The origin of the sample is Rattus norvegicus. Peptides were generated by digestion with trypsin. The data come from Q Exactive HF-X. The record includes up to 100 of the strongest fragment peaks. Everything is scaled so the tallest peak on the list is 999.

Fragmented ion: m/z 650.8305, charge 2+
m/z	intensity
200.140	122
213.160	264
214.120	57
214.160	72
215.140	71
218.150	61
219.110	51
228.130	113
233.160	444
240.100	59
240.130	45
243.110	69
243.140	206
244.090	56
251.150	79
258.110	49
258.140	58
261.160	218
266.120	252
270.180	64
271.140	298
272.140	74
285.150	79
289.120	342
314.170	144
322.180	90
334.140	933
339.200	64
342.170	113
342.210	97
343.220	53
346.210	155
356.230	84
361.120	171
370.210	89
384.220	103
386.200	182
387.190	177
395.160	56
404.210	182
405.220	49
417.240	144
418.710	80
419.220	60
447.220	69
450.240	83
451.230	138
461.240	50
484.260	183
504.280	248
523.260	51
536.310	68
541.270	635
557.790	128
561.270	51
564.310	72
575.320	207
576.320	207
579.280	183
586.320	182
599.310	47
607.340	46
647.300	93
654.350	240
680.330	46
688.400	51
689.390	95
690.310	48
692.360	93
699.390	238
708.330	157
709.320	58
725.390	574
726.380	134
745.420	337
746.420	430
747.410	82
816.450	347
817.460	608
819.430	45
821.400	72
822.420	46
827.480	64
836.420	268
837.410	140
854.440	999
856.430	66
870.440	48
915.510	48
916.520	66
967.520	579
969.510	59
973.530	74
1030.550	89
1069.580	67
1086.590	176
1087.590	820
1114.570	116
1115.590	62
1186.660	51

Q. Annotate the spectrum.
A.
m/z 258.140: y2-18
m/z 314.170: internal-IEA
m/z 334.140: b3
m/z 386.200: y3-18
m/z 387.190: y3-17
m/z 404.210: y3
m/z 418.710: y7-18^2+
m/z 447.220: b4
m/z 450.240: internal-ALHQ
m/z 451.230: internal-EALH
m/z 461.240: internal-AFIE
m/z 484.260: y8^2+
m/z 523.260: y4-18
m/z 541.270: y4
m/z 557.790: y9^2+
m/z 647.300: b6
m/z 654.350: y5
m/z 725.390: y6
m/z 836.420: y7-18
m/z 837.410: y7-17
m/z 854.440: y7
m/z 967.520: y8
m/z 1114.570: y9

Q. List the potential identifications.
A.
1. DAFIEALHQEK, probability 0.99